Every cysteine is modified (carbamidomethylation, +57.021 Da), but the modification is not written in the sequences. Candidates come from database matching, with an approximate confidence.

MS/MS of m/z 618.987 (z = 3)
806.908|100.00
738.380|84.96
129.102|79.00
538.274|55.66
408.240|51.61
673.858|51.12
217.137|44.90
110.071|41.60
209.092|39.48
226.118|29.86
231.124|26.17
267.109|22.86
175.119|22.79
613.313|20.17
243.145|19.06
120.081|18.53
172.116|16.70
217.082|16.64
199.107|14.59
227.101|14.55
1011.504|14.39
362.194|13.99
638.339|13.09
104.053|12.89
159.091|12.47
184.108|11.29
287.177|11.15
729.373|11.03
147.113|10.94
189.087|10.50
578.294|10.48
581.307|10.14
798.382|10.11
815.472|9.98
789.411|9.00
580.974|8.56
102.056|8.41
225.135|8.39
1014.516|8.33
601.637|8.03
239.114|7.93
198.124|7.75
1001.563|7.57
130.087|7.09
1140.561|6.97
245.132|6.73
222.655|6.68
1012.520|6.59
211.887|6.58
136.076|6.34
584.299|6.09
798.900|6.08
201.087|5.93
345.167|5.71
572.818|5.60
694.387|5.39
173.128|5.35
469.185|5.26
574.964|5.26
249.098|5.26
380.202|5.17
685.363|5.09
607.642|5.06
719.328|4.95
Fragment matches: 175.119 [y1 +R], 222.655 [y3(2+) +RL], 287.177 [y4(2+) +E], 815.472 [y6 +LE], 408.240 [y6(2+)], 572.818 [y9(2+) +ITD], 638.339 [y10(2+) +M], 673.858 [y11(2+) +A], 738.380 [y12(2+) +E], 806.908 [y13(2+) +H], 538.274 [y13(3+)], 580.974 [y14(3+) +K], 243.145 [b2 +NK], 380.202 [b3 +H], 685.363 [y5-NH3], 1014.516 [y8-NH3], 729.373 [y12-H2O(2+)], 225.135 [b2-H2O], 226.118 [b2-NH3], 362.194 [b3-H2O], 613.313 [p-NH3(3+)], 189.087 [int TD-CO], 201.087 [int EA], 217.082 [int TD], 217.137 [int MI-CO], 239.114 [int HE-CO], 245.132 [int MI], 249.098 [int HE-H2O], 267.109 [int HE], 469.185 [int HEAM], 102.056 [Imm-E], 104.053 [Imm-M], 110.071 [Imm-H], 581.307 [y14(3+) 13C]
Interpretation: NKHEAMITDLEERLR (firm)
Theoretical neutral mass: 1853.9418 Da
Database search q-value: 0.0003
Observed mass: 1853.939 Da
Order taken from the database: I7-D9, L10-E11, R13-L14

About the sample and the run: Organism(s): Mus musculus. The proteins were cleaved with trypsin. The experiment used Q Exactive as its mass spectrometer.